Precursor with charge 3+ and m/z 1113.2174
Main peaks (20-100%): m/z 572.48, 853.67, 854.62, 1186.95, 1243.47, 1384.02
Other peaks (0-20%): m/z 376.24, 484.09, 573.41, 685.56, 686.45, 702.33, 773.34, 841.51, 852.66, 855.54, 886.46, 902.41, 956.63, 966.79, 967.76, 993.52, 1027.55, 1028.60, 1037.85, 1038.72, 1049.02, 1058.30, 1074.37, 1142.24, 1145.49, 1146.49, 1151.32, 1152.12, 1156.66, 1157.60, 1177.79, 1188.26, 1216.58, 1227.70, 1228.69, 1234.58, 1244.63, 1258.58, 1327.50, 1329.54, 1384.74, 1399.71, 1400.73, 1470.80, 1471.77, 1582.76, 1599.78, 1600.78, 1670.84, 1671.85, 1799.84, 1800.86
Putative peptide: [TMT6plex]-GAPEEQDAEAGDAEAEDAEDAALPALPVK[TMT6plex] [very high, 99%]
Calculated mass: 3336.6251 Da; Precursor error: +1.6 ppm; Explained intensity: 91%; Protein match: Centriole, cilia and spindle-associated protein (CCSAP, Q6IQ19); Position in protein: 99-127; Organism: Homo sapiens; Residues the ladder does not order: G1-Q6, D7-A8, G11-D12, D17-E19, D20-A21, P24-A25, P27-K29
Interpreted peaks:
- y3, 572.48
- y3+i, 573.41
- y4, 685.56
- b6, 841.51
- y6, 853.67
- y6+i, 854.62
- y7, 966.79
- y7+i, 967.76
- b8, 1027.55
- b8+i, 1028.60
- y8, 1037.85
- y8+i, 1038.72
- b19^2, 1058.30
- b21-18^2, 1142.24
- b21^2, 1151.32
- b9, 1156.66
- b9+i, 1157.60
- b22-18^2, 1177.79
- b22^2, 1186.95
- b10, 1227.70
- b10+i, 1228.69
- b23^2, 1243.47
- b26^2, 1384.02
- b12, 1399.71
- b12+i, 1400.73
- b13, 1470.80
- b13+i, 1471.77
- b14, 1599.78
- b14+i, 1600.78
- b15, 1670.84
- b15+i, 1671.85
- b16, 1799.84
- b16+i, 1800.86

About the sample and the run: This sample is of Homo sapiens origin. Conditions of this sample: run type: fraction series; strain: Jurkat; material: cells; health: T-cell acute lymphoblastic leukemia cell line; time: 4 hours; tmt channels: vehicle (DMSO) x3, ALV1 1 µM, ALV2 1 µM; fraction: 14. Digestion of the proteins employed trypsin. MS2 spectra: CID, acquired on Orbitrap Fusion Lumos. Expect fragment mass errors of up to 0.5 m/z.